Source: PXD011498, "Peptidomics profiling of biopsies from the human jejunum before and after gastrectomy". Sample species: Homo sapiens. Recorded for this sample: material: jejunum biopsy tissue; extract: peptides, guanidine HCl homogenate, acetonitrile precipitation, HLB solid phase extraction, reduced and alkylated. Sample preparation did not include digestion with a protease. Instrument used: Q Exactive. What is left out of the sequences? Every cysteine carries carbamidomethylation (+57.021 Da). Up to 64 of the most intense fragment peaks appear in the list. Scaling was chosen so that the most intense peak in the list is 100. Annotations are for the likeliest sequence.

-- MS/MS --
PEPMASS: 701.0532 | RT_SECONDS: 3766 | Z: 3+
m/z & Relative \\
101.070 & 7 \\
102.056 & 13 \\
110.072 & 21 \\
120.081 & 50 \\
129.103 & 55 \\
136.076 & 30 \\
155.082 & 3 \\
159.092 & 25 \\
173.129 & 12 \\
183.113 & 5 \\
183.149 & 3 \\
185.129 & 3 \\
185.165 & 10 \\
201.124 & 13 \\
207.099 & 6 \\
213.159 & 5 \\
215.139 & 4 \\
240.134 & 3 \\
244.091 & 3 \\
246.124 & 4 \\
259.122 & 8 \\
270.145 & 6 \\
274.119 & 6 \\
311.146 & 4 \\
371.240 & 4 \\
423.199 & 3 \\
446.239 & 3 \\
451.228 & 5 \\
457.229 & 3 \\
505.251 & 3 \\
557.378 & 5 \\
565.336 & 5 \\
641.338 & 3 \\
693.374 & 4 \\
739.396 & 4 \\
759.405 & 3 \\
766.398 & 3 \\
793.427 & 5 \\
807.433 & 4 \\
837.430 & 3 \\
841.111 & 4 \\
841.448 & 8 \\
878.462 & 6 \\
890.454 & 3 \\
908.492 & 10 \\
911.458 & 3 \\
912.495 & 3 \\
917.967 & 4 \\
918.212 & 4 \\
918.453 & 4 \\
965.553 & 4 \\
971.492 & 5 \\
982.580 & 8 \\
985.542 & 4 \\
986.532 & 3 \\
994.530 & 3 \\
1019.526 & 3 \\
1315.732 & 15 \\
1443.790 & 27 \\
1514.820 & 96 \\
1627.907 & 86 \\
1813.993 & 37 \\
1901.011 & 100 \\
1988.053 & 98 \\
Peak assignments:
ion	m/z
y9	982.580
y11 +WF	1315.732
y12 +Q	1443.790
y13 +A	1514.820
y14 +L	1627.907
y15 +W	1813.993
y16 +S	1901.011
y17 +S	1988.053
y17(2+)	994.530
b2 +IS	201.124
y9-NH3	965.553
b2-H2O	183.113
b3-H2O	270.145
a2	173.129
int LA	185.129
int SW-CO	246.124
int SW	274.119
imm(Q)	101.070
imm(F)	120.081
imm(W)	159.092
Proposed sequence: ISSWLAQWFPRTPARSVV - 99%
Mods: none; Chemical formula: C99H149N27O24; Calculated monoisotopic mass: 2100.1269 Da; Precursor error: +5.2 ppm; Intensity explained: 68%; Bonds covered: 8 of 17; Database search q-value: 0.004; Protein: CDGSH iron-sulfur domain-containing protein 3, mitochondrial (CISD3, P0C7P0); Neutral mass: 2100.138 Da; Order not fixed by the main ion series: W8-F9, P10-V18